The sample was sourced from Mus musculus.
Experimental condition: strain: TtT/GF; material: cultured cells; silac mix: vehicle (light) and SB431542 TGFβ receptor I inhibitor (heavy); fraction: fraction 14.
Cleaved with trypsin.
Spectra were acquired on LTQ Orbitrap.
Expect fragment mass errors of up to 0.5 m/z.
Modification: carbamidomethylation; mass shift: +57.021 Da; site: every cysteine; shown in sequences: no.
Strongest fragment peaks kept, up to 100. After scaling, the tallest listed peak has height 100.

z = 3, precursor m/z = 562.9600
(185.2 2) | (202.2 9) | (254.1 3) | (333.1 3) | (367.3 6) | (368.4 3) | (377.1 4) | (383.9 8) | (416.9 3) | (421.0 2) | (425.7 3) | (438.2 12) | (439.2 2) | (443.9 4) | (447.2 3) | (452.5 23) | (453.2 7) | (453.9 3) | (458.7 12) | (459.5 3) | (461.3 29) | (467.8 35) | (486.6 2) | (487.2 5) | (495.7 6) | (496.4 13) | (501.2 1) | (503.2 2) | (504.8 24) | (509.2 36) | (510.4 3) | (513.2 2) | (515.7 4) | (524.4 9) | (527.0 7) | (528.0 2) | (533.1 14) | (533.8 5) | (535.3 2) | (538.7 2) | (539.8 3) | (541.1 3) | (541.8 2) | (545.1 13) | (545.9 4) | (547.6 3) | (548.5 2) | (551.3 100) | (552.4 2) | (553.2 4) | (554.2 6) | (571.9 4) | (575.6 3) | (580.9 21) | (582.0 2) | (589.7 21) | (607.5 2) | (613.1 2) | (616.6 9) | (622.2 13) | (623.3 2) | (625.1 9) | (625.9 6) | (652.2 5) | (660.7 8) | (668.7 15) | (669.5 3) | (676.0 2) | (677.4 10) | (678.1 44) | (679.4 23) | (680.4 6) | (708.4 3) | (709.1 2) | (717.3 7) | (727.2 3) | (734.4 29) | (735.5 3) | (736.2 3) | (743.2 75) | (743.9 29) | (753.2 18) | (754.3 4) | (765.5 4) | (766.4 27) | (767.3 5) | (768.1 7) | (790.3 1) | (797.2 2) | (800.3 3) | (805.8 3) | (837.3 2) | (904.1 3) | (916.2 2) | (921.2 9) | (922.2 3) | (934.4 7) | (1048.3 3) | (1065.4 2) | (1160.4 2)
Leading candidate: SNMGHPEPASGLAALTK[Label:13C(6)] (near certain)
Modifications: a heavy SILAC label on K17; Matched intensity: 56%; Bond coverage: 11 of 16; Protein match: Fatty acid synthase (Fasn, P19096); Position in protein: 327-343; Organism: Mus musculus
Peak assignments:
254.1  y2
438.2  y4
509.2  y5
622.2  y6
679.4  y7
766.4  y8
934.4  y10
467.8  y10²⁺
678.1  y14²⁺
743.2  y15²⁺
333.1  b3
753.2  b7
425.7  b8²⁺
921.2  b9
461.3  b9²⁺
504.8  b10²⁺
1065.4  b11
533.1  b11²⁺
589.7  b12²⁺
625.1  b13²⁺
660.7  b14²⁺
717.3  b15²⁺
458.7  y10-H2O²⁺
668.7  y14-H2O²⁺
734.4  y15-H2O²⁺
580.9  y12²⁺ or b12-H2O²⁺
439.2  y4 iso1
510.4  y5 iso1
623.3  y6 iso1
680.4  y7 iso1
754.3  b7 iso1
767.3  y8 iso1
922.2  b9 iso1